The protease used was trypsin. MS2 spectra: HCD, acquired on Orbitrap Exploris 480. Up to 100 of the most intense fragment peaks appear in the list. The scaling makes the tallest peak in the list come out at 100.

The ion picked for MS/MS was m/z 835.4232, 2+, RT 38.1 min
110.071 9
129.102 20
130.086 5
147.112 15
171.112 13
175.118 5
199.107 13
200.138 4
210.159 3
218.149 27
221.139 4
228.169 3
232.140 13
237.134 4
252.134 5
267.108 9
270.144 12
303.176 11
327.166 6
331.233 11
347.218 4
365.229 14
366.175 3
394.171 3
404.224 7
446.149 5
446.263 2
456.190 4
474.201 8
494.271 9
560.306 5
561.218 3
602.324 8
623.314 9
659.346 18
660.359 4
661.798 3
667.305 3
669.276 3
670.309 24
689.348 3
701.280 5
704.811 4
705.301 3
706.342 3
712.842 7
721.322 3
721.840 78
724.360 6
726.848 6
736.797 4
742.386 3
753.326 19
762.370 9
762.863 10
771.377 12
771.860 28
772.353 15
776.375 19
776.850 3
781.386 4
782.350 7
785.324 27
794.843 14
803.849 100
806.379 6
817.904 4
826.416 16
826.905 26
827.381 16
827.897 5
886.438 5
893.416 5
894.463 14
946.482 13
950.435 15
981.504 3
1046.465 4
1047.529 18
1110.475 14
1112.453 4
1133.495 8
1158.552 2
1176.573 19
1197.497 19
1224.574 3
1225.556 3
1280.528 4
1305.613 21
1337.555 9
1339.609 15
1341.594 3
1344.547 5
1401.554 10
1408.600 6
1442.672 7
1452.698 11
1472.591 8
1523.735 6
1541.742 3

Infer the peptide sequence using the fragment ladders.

Precursor record: m/z 835.4232 | charge 2+ | neutral mass 1668.832 Da.

y ions, from the C-terminus, starting at water plus a proton (19.018):
y1 147.112: +128.094 = K
y2 218.149: +71.037 = A
y3 331.233: +113.084 = L/I
y4 446.263: +115.030 = D
y5 560.306: +114.043 = N
y6 689.348: +129.042 = E
y7 776.375: +87.027 = S
y9 946.482: +170.107 = a gap that could be A + V, or G + L/I
y10 1047.529: +101.047 = T
y11 1176.573: +129.044 = E
y12 1305.613: +129.040 = E
y13 1442.672: +137.059 = H
y14 1541.742: +99.070 = V
Subtracting the last y ion from MH+: 128.10 = K

The b ladder begins at 1.007 (a proton) and is read from the N-terminus:
b2 228.169: +227.162 = a gap that could be K + V
b3 365.229: +137.060 = H
b4 494.271: +129.042 = E
b5 623.314: +129.043 = E
b6 724.360: +101.046 = T
b7 781.386: +57.026 = G
b8 894.463: +113.077 = L/I
b9 981.504: +87.041 = S
b11 1224.574: +243.070 = a gap that could be D + Q, or E + N
b12 1339.609: +115.035 = D
b13 1452.698: +113.089 = L/I
b14 1523.735: +71.037 = A
Taking water and the last b ion from MH+ leaves 128.09 = K

Result: KVHEETGISENDIAK, 1668.832 Da (calculated). Telling L from I takes more than these masses.

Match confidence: high
Assigned peaks:
y1: 147.112
y2: 218.149
y3: 331.233
y4: 446.263
y5: 560.306
y6: 689.348
y7: 776.375
y9: 946.482
y10: 1047.529
y11: 1176.573
y12: 1305.613
y13: 1442.672
y13^2: 721.840
y14: 1541.742
y14^2: 771.377
b2: 228.169
b3: 365.229
b4: 494.271
b5: 623.314
b6: 724.360
b7: 781.386
b8: 894.463
b9: 981.504
b11: 1224.574
b12: 1339.609
b12^2: 670.309
b13: 1452.698
b13^2: 726.848
b14: 1523.735
b14^2: 762.370
y1-H2O: 129.102
y1-NH3: 130.086
y2-H2O: 200.138
y11-H2O: 1158.552
y13-H2O^2: 712.842
y14-NH3^2: 762.863
b2-H2O: 210.159
b3-H2O: 347.218
b12-NH3^2: 661.798
precursor-H2O^2: 826.416
precursor-NH3^2: 826.905
GI internal: 171.112
VH internal: 237.134
HE internal: 267.108
VHE internal: 366.175
SEND internal: 446.149
imm. H: 110.071
Likely also present: TPAGM[Oxidation]SC[Carbamidomethyl]GSM[Oxidation]GPTTAGR [z=2] - y1 175.118, b2 199.107, y2 232.140, b3 270.144, y3 303.176, b4 327.166, y4 404.224, b5 474.201, y6 602.324, y7 659.346, y8 806.379, y9 893.416, y10 950.435, y12 1197.497, y14 1401.554, y15 1472.591